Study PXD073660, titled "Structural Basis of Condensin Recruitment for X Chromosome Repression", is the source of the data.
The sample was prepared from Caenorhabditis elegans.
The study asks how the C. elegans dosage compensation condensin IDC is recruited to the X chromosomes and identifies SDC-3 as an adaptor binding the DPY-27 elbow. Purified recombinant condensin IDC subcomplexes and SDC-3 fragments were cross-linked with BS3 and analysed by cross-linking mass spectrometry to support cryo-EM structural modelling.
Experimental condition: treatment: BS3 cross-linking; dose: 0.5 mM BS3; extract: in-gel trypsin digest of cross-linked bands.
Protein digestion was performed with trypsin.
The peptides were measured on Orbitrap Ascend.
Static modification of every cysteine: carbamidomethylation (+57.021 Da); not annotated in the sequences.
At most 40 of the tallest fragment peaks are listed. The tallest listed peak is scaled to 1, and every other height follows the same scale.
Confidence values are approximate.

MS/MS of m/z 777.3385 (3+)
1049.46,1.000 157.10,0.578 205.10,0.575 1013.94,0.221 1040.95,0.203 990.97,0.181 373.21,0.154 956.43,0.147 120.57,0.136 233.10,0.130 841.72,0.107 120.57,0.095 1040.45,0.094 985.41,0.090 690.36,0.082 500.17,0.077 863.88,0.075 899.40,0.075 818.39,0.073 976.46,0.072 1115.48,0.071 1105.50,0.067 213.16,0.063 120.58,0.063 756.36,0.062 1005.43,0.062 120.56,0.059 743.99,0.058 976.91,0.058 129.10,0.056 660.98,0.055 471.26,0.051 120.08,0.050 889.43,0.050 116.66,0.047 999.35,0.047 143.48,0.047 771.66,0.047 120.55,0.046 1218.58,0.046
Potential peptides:
1. TMADNAELDIIESAWMQPEK plus a calcium ion in place of two protons (+37.947 Da), site not determined 90%
Protein's organism: Caenorhabditis elegans | Measured neutral mass: 2328.994 Da
Annotation: y3 (373.21) | y6 (818.39) | y7 (889.43) | y8 (976.46) | y9 (1105.50) | y10 (1218.58) | y14++ (863.88) | y15++ (899.40) | y16++ (956.43) | y17++ (1013.94) | y18++ (1049.46) | b2 (233.10) | b9 (999.35) | y1-H2O (129.10) | y17-NH3++ (1005.43) | y18-H2O++ (1040.45) | y18-NH3++ (1040.95) | a2 (205.10) | p-NH3+++ (771.66)